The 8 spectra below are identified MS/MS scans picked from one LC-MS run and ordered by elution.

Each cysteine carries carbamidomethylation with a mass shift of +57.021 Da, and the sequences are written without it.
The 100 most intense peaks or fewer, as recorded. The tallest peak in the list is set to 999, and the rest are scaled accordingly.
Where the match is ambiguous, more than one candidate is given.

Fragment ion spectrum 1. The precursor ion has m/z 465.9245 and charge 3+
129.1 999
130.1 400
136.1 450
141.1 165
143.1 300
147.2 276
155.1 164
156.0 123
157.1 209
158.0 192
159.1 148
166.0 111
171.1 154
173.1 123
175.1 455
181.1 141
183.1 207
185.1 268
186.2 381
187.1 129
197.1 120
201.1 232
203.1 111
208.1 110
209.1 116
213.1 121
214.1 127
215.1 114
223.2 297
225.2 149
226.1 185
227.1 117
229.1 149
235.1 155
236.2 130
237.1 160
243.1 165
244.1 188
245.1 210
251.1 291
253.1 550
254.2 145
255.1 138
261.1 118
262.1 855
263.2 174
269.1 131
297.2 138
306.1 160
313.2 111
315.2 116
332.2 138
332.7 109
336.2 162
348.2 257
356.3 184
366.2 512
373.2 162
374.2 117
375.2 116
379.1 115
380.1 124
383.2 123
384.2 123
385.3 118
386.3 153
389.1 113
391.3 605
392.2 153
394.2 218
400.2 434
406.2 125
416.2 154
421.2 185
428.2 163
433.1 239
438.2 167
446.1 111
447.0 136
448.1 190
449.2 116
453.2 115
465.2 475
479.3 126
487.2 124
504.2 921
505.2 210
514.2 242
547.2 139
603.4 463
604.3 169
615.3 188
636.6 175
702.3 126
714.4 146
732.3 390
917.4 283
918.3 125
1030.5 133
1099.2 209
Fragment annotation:
y1-H2O	157.1
y1	175.1
a2	201.1
b2	229.1
y2-H2O	244.1
y2-NH3	245.1
y2	262.1
b6++	332.7
b3-H2O	348.2
b3	366.2
y3	391.3
y3 isotope	392.2
b8++	447.0
b4	479.3
y4-NH3	487.2
y4	504.2
y4 isotope	505.2
y5	603.4
y5 isotope	604.3
y6	732.3
y8	917.4
y8 isotope	918.3
y9	1030.5
Possible peptides:
1. LDHLGKEVLESR 99%
PTMs: none | Calculated mass: 1394.7518 Da | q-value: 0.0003

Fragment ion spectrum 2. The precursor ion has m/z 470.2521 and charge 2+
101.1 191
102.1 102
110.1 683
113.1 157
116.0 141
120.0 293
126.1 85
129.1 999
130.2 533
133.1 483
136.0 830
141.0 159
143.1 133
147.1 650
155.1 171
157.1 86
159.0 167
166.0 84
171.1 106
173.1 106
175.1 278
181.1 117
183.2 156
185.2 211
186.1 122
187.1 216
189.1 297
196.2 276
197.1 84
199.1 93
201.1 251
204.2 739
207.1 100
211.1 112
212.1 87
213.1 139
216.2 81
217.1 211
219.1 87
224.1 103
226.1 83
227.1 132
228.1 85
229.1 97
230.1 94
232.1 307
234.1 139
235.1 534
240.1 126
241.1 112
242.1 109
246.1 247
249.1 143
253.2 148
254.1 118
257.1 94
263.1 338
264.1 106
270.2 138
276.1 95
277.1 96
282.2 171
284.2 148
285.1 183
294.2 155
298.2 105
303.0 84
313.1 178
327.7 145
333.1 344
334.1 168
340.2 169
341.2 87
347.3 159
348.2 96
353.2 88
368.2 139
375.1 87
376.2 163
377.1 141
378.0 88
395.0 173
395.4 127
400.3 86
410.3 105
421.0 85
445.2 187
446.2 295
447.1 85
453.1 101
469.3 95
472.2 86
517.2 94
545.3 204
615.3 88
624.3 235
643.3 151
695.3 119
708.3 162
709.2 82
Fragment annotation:
y1-H2O	129.1
a1	133.1
immonium Y	136.0
y1	147.1
a2	204.2
y2-NH3	229.1
b2	232.1
y2	246.1
y3	333.1
y4	446.2
y4 isotope	447.1
y5	545.3
y6	708.3
y6 isotope	709.2
Possible peptides:
1. CAYVLSVK 99%
PTMs: only the fixed ones | Calculated mass: 938.4895 Da | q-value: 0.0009

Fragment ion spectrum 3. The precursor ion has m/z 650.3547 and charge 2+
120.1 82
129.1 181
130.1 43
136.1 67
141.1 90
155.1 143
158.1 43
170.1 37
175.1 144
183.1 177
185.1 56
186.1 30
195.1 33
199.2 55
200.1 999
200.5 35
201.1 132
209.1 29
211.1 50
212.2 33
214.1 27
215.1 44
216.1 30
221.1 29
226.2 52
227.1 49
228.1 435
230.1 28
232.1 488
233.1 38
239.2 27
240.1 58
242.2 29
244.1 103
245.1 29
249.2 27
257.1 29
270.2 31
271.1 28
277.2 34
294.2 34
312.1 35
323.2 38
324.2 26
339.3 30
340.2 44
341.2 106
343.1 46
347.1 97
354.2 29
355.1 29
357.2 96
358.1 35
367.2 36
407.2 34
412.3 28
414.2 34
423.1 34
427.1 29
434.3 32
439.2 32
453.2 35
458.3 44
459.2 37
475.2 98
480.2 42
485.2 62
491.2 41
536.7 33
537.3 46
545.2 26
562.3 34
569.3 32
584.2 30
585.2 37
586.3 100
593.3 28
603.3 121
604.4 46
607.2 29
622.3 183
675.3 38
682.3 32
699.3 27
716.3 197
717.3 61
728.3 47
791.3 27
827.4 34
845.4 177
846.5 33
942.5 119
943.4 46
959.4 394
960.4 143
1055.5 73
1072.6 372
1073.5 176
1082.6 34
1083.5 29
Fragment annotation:
y1	175.1
a2	200.1
b2-NH3	211.1
y2-H2O	214.1
y2-NH3	215.1
b2	228.1
y2	232.1
b3-H2O	323.2
b3	341.2
y3	347.1
y4-NH3	458.3
y4	475.2
y5-NH3	586.3
y5	603.3
y5 isotope	604.4
y6-NH3	699.3
y6	716.3
y6 isotope	717.3
y7-H2O	827.4
y7	845.4
y7 isotope	846.5
y8-NH3	942.5
y8-NH3 isotope	943.4
y8	959.4
y8 isotope	960.4
y9-NH3	1055.5
y9	1072.6
y9 isotope	1073.5
Possible peptides:
1. NILNELQKDGR 99%
PTMs: none | Calculated mass: 1298.6943 Da | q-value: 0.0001

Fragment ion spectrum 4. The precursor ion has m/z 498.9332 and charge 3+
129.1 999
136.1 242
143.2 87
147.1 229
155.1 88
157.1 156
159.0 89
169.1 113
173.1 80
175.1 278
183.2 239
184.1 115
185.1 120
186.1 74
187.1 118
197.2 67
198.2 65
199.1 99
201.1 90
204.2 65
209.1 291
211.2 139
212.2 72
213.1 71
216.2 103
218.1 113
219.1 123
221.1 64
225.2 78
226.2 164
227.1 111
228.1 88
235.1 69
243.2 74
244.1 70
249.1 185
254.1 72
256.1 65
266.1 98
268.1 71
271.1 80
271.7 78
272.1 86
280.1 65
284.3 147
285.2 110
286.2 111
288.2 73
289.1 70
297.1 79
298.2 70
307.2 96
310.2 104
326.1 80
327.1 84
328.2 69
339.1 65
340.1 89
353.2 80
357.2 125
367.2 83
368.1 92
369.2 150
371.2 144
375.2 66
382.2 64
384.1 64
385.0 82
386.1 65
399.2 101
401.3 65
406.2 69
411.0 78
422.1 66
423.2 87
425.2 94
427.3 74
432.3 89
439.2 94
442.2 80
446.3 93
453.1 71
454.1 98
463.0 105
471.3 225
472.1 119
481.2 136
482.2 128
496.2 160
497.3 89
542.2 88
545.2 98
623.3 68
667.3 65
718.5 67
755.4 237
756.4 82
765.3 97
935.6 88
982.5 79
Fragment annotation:
a1 or y1-H2O	129.1
y1	147.1
y2-H2O	266.1
y2	284.3
b4	471.3
Possible peptides:
1. RKADVAFEFFHK 99%
PTMs: none | Calculated mass: 1493.7779 Da | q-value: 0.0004

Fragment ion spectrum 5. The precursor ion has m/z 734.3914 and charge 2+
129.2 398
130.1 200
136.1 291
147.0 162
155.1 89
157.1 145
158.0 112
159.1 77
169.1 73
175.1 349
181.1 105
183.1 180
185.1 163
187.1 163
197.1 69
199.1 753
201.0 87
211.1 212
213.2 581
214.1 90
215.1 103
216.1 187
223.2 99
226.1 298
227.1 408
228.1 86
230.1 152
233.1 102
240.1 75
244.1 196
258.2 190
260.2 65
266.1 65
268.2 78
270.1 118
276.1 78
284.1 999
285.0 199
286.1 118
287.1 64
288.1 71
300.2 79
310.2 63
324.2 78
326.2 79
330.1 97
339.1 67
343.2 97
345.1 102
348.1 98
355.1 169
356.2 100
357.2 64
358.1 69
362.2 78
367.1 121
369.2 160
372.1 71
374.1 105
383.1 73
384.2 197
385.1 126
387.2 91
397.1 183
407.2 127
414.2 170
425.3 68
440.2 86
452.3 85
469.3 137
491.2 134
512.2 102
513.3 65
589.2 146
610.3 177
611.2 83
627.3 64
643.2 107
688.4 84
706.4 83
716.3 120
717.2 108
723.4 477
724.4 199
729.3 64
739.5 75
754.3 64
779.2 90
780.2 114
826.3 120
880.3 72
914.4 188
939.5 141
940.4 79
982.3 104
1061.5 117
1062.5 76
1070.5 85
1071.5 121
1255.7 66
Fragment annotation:
y1-H2O	157.1
y1	175.1
y2-NH3	215.1
a2	223.2
b2-H2O	233.1
y3-NH3	362.2
b3	407.2
y5	589.2
y6	688.4
b6	780.2
y8	914.4
y9	1061.5
y9 isotope	1062.5
Possible peptides:
1. YSRFPEVPLFGR 90%
PTMs: none | Calculated mass: 1466.7670 Da | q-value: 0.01

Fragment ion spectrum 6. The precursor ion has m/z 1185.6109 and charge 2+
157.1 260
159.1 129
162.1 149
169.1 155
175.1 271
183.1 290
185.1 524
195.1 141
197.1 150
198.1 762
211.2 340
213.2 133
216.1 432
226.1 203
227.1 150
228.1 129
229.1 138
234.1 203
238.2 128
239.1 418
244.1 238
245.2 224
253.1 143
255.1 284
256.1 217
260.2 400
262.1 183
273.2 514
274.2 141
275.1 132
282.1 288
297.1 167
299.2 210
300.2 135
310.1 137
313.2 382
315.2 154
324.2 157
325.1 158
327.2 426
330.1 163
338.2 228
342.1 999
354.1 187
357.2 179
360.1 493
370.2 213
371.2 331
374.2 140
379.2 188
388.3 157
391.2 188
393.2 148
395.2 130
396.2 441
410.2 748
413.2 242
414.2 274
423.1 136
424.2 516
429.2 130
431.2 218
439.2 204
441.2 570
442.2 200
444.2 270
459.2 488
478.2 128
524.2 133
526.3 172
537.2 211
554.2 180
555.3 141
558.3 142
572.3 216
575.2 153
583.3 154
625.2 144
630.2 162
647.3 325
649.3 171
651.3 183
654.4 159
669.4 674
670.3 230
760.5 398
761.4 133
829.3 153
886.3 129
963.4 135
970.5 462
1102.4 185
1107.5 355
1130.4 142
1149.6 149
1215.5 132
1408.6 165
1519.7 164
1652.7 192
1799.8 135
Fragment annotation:
b3-H2O	255.1
y2	260.2
b3	273.2
b4-H2O	342.1
b4	360.1
y3-H2O	370.2
y3-NH3	371.2
y3	388.3
a5	431.2
b5-H2O or y4-H2O	441.2
y4 or b5	459.2
b6-H2O	554.2
b6 or y5	572.3
y6-H2O	651.3
y6	669.4
y6 isotope	670.3
y9	970.5
y10	1107.5
b11-H2O	1130.4
y13	1408.6
Possible peptides:
1. SGQSVIFNESVDHGPFPLAQLK 90%
PTMs: none | Calculated mass: 2369.2016 Da | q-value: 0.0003

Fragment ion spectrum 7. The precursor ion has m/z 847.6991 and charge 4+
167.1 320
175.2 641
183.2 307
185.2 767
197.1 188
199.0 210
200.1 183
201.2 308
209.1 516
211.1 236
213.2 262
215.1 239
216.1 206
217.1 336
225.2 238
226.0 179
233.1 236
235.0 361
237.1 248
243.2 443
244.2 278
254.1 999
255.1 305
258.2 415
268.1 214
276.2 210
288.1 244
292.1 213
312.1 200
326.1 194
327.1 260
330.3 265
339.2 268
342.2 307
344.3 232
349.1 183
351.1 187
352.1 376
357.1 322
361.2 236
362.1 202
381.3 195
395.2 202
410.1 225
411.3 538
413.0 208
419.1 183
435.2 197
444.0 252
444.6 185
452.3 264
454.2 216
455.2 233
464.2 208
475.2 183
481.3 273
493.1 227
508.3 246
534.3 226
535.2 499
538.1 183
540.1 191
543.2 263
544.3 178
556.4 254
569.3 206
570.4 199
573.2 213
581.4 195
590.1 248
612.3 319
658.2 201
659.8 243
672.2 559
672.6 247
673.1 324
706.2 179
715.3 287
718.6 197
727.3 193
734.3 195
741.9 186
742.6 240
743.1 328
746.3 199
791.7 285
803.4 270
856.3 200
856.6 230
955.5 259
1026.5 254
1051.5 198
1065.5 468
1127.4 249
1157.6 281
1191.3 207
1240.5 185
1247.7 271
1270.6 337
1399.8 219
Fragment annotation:
y1	175.2
a2	185.2
b2	213.2
y5++	268.1
y2	276.2
b3	342.2
y4	464.2
y5	535.2
y6	672.2
y7 or y22+++	743.1
y8	856.3
y9	955.5
y10	1026.5
b10	1065.5
y11	1157.6
a12	1247.7
y12	1270.6
y13	1399.8
Possible peptides:
1. VIESLIHSGEPLGLEAGSKAELMAVLAHAGMTR 99%
PTMs: none | Calculated mass: 3386.7690 Da | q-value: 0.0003

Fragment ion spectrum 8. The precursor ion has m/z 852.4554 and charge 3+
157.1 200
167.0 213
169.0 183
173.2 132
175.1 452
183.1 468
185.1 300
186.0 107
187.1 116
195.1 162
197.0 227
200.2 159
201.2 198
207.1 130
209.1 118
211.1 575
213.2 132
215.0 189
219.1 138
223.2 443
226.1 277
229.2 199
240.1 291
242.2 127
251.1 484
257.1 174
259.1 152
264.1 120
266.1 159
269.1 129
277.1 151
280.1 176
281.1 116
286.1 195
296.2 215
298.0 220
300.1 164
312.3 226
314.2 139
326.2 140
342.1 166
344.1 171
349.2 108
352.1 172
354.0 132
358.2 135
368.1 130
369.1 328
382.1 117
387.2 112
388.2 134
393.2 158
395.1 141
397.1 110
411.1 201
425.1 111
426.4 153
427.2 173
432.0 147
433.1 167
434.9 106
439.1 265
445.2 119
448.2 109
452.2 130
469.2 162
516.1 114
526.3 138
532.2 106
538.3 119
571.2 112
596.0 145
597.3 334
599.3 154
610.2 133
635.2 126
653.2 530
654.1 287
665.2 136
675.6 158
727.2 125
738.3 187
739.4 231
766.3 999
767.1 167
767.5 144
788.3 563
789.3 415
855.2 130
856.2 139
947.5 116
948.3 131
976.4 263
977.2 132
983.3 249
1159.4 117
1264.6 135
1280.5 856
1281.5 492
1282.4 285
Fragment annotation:
y1	175.1
a2	223.2
b2	251.1
a3	280.1
y3-NH3	352.1
y3	369.1
a4	411.1
b4	439.1
y16+++	597.3
y5	599.3
b6-H2O or y17+++	635.2
b6	653.2
b6 isotope	654.1
y6	727.2
a7	738.3
b7	766.3
b7 isotope	767.1
b9	976.4
b9 isotope	977.2
y8	983.3
y11	1280.5
y11 isotope	1281.5
Possible peptides:
1. HIGMVDLPLLSVPSLQQQMVGHR 98%
PTMs: none | Calculated mass: 2554.3512 Da | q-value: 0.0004

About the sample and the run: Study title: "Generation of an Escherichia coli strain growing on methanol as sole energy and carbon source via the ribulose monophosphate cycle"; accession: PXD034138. Material from Escherichia coli was analysed. The study compares the proteome of an ancestral methanol-dependent Escherichia coli strain (BW25113 ΔfrmA ΔtpiA expressing mdh, hps and phi) grown on methanol plus pyruvate with that of an evolved synthetic methylotroph grown on methanol alone. Five biological replicate cultures per strain were harvested at mid-exponential phase and analysed by label-free proteomics. The sample: material: cells. Proteolysis was carried out with trypsin. The mass spectrometer used for acquisition was Orbitrap Fusion Lumos. Fragment tolerance: 0.5 m/z.